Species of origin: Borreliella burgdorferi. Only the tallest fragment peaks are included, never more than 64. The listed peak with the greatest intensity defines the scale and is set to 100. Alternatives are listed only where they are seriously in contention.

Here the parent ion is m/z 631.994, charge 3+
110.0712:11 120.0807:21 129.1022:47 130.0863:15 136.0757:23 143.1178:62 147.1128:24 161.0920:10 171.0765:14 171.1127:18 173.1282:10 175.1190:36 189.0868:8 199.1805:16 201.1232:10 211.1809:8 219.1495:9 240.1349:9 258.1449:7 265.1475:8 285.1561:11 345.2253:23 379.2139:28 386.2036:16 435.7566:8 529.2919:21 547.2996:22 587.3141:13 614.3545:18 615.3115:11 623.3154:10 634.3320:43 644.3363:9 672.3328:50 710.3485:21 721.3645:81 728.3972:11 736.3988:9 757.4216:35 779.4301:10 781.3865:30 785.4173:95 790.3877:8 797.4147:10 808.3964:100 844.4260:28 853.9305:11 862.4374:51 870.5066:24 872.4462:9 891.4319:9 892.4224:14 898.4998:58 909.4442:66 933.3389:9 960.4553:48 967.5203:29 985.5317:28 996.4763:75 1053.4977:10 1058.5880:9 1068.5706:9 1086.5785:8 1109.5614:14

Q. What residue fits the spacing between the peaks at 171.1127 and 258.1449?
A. Between the peaks lies a gap of 87.0322, matching serine (S), for which the residue mass is 87.0320.

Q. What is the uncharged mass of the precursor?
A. 1892.960 Da, found by subtracting 1.00728 from the m/z and multiplying the difference by 3.

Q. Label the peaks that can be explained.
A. y1 (175.1190), y3 (345.2253), y4 (547.2996), y5 (634.3320), y6 (721.3645), y7 (808.3964), y8 (909.4442), y9 (996.4763), y10 (1109.5614), y15 2+ (862.4374), b2 (171.1127), b3 (258.1449), b6 (672.3328), b7 (785.4173), b8 (898.4998), b9 (985.5317), b10 (1086.5785), b11 2+ (587.3141), y4-H2O (529.2919), y7-H2O (790.3877), y8-H2O (891.4319), y8-NH3 (892.4224), y15-NH3 2+ (853.9305), b3-H2O (240.1349), b9-H2O (967.5203), b10-H2O (1068.5706), a2 (143.1178), a6 (644.3363), a7 (757.4216), a8 (870.5066), a10 (1058.5880), int(ST-CO) (161.0920), int(ST-H2O) (171.0765), int(LS-CO) (173.1282), int(ST) (189.0868), int(LS) (201.1232)

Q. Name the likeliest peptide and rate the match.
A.
- GLSEREILSTSSSW(+15.99)GLR, 99%